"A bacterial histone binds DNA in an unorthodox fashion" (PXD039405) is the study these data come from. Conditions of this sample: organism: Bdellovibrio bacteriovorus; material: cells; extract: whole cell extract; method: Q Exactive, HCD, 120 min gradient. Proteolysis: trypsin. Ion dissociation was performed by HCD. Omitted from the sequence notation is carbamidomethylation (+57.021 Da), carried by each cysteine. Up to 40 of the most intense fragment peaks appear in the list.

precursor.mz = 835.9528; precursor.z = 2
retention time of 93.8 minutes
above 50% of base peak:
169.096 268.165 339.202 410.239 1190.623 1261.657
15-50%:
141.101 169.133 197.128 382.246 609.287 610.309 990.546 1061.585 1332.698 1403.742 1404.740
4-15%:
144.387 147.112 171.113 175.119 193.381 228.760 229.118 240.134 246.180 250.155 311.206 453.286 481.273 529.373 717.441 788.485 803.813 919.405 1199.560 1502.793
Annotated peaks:
y1+ +K	147.112
y2+ +V	246.180
y5+ +GLI	529.373
y7+ +TS	717.441
y8+ +A	788.485
y10+ +SD	990.546
y11+ +A	1061.585
y12+ +E	1190.623
y13+ +A	1261.657
y14+ +A	1332.698
y15+ +A	1403.742
y16+ +V	1502.793
b2+ +AP	169.096
b3+ +V	268.165
b4+ +A	339.202
b5+ +A	410.239
b6+ +A	481.273
b7+ +E	610.309
b14+	1199.560
b3-H2O+	250.155
a2+	141.101
a4+	311.206
a5+	382.246
PV-CO internal	169.133
VA internal	171.113
PV internal	197.128
y15+ isotope	1404.740
Candidate: APVAAAEASDATSGLIVK
Probability correct: 99%
Mods: none; Monoisotopic mass: 1669.8887 Da; Error: +1.4 ppm; Matched intensity: 89%; Bonds covered: 13 of 17; Taxon: Bdellovibrio bacteriovorus; Order not shown by the fragments: A1-P2, S9-D10, T12-S13